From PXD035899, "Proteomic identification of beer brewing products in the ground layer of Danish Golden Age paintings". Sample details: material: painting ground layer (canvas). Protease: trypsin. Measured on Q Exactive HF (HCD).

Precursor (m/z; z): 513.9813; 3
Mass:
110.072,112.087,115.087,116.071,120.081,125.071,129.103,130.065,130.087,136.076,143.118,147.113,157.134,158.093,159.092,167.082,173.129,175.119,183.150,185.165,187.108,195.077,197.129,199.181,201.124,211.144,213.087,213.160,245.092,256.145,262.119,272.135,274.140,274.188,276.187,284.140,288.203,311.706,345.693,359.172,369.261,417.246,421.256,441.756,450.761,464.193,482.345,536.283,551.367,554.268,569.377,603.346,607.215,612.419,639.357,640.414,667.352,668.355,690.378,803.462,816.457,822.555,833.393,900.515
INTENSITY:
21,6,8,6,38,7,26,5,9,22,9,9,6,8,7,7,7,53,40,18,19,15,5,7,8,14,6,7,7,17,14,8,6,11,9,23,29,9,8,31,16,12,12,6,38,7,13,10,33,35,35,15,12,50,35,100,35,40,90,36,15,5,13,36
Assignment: RVLLSAPLSK(+58.01)ELR
Confidence in the match: moderate, 75%
Not ruled out: anything else (very low, 25%)
Identified fragments: 112.087 R-NH3 immonium; 158.093 y1-NH3; 173.129 LS-CO internal; 175.119 y1; 183.150 PL-CO internal; 185.165 VL-CO internal; 201.124 LS internal; 211.144 PL internal; 213.160 VL internal; 274.140 SK(+58.01) internal; 276.187 b5-H2O++; 288.203 y2; 311.706 b6-H2O++; 345.693 y5++; 369.261 b3; 417.246 y3; 441.756 y7-H2O++; 450.761 y7++; 482.345 b4; 551.367 b5-H2O; 569.377 b5; 603.346 y4; 612.419 a6; 640.414 b6; 690.378 y5; 803.462 y6; 900.515 y7